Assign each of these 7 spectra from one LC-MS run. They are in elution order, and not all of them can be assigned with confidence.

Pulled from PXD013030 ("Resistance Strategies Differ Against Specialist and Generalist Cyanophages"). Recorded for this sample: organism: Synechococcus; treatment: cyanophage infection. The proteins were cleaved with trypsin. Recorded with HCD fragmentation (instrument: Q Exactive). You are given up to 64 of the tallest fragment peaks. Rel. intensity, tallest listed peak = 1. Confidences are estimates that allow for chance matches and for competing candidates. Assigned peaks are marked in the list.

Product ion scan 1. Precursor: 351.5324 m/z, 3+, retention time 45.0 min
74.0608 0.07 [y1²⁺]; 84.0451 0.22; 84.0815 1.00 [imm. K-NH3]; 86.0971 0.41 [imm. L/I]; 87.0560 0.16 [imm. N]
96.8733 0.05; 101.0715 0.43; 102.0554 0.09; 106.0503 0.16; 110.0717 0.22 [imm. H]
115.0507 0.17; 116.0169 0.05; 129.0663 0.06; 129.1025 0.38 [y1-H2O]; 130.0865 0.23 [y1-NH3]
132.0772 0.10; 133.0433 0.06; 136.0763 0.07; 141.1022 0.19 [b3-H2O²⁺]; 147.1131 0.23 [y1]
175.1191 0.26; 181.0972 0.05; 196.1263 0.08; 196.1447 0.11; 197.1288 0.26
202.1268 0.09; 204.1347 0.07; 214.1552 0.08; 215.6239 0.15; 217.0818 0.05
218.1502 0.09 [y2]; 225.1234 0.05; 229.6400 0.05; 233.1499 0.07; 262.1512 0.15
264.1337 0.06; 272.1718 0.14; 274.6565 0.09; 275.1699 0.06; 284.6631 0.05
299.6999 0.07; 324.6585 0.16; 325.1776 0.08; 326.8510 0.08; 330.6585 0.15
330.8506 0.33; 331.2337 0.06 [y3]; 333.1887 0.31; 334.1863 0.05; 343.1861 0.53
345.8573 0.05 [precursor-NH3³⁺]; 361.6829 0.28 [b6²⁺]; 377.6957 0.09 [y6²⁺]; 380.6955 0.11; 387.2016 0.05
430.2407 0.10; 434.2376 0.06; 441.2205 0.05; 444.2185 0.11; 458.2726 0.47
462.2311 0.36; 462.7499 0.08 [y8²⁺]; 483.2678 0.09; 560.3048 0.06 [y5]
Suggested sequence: KLGH[+57.0215]NDLAK
How sure: 55%
Not ruled out: K[+57.0215]LGHNDLAK (10%); [+57.0215]-KLGHNDLAK (5%); something unlisted (30%)
These differ only in where the modification sits.

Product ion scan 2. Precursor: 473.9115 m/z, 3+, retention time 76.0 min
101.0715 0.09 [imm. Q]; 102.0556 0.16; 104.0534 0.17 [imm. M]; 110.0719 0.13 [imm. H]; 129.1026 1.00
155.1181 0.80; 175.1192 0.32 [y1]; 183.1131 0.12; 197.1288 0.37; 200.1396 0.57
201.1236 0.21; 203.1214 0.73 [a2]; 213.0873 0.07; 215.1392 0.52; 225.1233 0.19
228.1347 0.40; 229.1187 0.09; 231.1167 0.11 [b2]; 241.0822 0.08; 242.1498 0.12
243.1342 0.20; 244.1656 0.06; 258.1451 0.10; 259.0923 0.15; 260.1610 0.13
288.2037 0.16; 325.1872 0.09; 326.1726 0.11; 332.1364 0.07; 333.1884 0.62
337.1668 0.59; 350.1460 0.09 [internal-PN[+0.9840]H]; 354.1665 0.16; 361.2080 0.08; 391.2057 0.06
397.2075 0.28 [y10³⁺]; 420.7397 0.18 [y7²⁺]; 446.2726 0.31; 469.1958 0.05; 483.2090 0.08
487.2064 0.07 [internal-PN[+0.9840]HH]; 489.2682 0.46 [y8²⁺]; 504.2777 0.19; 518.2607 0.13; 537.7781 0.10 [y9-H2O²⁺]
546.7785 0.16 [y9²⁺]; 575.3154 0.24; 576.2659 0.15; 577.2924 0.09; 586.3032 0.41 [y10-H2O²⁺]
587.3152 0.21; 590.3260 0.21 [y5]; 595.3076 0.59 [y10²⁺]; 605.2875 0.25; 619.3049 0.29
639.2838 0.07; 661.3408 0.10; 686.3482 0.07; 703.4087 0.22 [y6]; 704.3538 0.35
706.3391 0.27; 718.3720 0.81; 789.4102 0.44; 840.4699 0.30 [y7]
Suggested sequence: VMPN[+0.9840]HHLSQTVR
How sure: 99%
Not ruled out: none close
Theoretical neutral mass: 1418.7089 Da; Precursor error: +2.7 ppm; Share of listed intensity explained: 29%; Bonds covered: 7 of 11

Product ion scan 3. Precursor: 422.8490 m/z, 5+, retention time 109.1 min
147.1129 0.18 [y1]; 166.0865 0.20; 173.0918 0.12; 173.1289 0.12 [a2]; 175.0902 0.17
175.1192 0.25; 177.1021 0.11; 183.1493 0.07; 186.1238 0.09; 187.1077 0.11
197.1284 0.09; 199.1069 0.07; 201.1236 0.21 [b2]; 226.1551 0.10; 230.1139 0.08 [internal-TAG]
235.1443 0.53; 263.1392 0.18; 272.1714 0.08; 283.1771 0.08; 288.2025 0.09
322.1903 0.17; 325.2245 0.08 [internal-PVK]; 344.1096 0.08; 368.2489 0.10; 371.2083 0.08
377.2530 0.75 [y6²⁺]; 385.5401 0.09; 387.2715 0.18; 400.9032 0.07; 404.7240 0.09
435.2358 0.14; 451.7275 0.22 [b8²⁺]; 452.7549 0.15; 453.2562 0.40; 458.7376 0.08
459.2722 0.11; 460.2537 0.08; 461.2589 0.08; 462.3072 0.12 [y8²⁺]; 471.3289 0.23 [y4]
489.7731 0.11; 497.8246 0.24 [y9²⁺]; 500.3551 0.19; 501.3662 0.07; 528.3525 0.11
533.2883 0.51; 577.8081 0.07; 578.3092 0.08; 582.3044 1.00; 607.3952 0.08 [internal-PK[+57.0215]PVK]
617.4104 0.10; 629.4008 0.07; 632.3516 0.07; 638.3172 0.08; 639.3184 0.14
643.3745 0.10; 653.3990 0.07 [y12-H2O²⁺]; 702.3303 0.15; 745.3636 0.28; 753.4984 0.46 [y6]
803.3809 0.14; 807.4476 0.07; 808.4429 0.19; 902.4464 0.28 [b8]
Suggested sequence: VTKEESIDLTAGIPK[+57.0215]PVKK
How sure: 30%
Not ruled out: VTKEESIDLTAGIPKPVK[+57.0215]K (10%); something unlisted (60%)
These differ only in where the modification sits.

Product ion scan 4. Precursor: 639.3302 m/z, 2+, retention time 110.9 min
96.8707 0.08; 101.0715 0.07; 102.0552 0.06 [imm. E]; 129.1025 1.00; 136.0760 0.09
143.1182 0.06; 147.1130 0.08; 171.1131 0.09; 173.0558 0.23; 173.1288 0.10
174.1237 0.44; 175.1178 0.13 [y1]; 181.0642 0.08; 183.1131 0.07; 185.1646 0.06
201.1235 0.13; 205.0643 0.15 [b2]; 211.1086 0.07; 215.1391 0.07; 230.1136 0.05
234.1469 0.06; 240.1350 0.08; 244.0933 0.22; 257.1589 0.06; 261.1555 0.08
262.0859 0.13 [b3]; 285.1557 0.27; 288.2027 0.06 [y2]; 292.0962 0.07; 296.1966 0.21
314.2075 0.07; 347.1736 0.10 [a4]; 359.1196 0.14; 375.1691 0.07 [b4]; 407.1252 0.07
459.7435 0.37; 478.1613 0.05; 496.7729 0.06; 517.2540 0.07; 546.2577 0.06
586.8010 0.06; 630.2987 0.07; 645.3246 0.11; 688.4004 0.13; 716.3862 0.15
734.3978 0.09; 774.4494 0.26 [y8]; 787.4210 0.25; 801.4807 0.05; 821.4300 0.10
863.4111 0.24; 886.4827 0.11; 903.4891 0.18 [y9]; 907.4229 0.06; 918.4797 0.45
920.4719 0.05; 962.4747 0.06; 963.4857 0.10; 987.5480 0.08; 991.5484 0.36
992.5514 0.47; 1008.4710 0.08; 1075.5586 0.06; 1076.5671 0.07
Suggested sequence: M[+15.9949]GGLEGSAVTAIR
How sure: 80%
Not ruled out: something unlisted (20%)

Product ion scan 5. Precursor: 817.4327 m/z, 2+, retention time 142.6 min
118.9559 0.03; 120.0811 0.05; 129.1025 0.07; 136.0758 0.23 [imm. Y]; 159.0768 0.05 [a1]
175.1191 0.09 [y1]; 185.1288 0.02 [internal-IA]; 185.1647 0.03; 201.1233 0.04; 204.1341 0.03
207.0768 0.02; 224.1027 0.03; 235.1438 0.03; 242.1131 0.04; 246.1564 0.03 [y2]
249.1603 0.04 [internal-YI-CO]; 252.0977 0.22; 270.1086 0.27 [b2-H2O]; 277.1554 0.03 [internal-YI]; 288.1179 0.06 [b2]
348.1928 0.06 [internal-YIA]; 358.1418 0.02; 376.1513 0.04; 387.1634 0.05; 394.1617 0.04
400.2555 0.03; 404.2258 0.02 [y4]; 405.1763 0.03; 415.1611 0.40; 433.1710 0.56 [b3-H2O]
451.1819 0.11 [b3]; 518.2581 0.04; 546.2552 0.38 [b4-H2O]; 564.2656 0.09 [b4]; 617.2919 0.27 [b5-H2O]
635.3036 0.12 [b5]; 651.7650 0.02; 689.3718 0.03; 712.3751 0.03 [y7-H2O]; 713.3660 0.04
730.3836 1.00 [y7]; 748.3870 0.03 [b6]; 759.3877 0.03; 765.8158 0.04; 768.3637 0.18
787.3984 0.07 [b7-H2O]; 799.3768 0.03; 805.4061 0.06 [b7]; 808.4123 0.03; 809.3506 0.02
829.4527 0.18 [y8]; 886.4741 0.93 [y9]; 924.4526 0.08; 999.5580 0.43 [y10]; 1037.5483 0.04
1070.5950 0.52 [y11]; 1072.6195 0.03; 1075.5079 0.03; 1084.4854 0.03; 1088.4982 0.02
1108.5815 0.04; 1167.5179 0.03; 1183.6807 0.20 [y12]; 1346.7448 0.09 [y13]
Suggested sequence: [+57.0215]-ETYIALGVPTQSAAR
How sure: 35%
Not ruled out: E[+57.0215]TYIALGVPTQSAAR (25%); something unlisted (40%)
These differ only in where the modification sits.

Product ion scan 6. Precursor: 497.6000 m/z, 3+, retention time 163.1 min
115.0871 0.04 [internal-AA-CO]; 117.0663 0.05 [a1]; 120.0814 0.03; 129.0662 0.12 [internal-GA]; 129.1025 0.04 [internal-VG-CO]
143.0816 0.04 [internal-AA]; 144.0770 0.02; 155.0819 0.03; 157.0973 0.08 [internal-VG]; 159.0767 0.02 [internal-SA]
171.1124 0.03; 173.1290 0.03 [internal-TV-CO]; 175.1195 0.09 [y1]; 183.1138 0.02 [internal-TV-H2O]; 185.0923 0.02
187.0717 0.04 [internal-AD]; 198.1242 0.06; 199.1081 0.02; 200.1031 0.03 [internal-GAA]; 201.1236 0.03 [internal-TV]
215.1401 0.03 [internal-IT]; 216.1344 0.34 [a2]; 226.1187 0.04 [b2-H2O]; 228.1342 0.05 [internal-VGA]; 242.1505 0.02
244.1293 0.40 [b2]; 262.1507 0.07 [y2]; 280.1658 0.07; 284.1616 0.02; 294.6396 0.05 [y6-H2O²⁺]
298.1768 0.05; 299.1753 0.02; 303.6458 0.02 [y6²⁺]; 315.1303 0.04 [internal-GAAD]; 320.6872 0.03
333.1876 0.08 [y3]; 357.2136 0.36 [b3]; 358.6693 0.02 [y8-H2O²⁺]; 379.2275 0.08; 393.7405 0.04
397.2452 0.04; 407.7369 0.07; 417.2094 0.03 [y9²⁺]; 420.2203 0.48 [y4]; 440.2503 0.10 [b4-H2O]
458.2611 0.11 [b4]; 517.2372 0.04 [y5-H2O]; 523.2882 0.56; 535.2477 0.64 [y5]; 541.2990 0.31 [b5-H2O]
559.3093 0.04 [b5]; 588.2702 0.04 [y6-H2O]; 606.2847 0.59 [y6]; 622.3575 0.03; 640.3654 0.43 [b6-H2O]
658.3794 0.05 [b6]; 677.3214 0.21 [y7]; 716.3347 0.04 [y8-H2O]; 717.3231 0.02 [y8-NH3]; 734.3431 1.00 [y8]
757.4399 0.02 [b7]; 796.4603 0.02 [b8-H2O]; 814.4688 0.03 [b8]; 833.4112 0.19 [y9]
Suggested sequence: [+57.0215]-SVITTVVGAADSASR
How sure: 75%
Not ruled out: something unlisted (25%)

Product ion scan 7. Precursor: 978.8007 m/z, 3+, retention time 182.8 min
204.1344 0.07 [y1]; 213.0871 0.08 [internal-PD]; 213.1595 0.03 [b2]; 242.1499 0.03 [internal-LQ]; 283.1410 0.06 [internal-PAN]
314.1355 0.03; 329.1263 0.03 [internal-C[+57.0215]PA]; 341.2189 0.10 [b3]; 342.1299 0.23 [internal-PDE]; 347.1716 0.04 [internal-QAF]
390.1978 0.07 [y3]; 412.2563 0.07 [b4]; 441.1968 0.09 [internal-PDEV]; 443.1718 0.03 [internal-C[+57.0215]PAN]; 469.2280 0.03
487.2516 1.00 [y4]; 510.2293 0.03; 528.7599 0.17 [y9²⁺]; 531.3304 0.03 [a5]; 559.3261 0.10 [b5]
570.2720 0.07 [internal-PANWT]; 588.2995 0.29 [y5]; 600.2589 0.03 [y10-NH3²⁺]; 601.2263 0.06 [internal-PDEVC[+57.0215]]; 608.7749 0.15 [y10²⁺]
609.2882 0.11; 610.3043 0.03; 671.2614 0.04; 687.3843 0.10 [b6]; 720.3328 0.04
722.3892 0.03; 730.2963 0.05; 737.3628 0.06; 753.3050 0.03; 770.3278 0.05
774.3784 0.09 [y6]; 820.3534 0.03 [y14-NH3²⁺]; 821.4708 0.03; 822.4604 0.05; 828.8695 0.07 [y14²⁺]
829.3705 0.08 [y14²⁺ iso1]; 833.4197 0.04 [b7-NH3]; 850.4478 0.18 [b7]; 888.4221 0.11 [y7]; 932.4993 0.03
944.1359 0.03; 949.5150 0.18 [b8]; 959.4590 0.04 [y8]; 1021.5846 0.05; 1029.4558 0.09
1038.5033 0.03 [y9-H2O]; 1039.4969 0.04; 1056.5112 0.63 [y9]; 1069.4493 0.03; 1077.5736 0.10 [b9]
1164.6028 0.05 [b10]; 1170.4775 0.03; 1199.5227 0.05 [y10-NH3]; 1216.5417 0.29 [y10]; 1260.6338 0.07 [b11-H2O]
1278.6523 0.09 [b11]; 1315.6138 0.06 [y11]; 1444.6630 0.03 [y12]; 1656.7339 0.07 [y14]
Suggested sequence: VLQAFQYVQSNPDEVC[+57.0215]PANWTPGEK[+57.0215]
How sure: 65%
Not ruled out: VLQAFQYVQSNPDEVC[+57.0215]PANWTPGE[+57.0215]K (10%); something unlisted (25%)
These differ only in where the modification sits.